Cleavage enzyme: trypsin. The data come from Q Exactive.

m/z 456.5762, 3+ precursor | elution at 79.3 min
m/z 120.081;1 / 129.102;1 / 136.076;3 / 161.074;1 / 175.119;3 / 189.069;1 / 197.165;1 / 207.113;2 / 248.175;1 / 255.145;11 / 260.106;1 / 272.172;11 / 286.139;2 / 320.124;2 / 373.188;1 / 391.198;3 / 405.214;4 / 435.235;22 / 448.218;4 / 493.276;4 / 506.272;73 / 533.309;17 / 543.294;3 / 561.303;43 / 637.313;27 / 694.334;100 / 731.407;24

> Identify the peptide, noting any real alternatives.
1) KFDGILGMAYPR	very strong, 99%

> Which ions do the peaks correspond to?
m/z 175.12: y_1
m/z 272.17: y_2
m/z 435.24: y_3
m/z 506.27: y_4
m/z 637.31: y_5
m/z 694.33: y_6
m/z 391.20: b_3
m/z 448.22: b_4
m/z 561.30: b_5
m/z 731.41: b_7
m/z 255.15: y_2-NH3
m/z 373.19: b_3-H2O
m/z 543.29: b_5-H2O
m/z 248.18: a_2
m/z 533.31: a_5
m/z 161.07: int GM-CO
m/z 189.07: int GM
m/z 260.11: int GMA
m/z 286.14: int DGI
m/z 320.12: int FDG
m/z 120.08: immonium F
m/z 136.08: immonium Y

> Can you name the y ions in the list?
y1, y2, y3, y4, y5 and y6.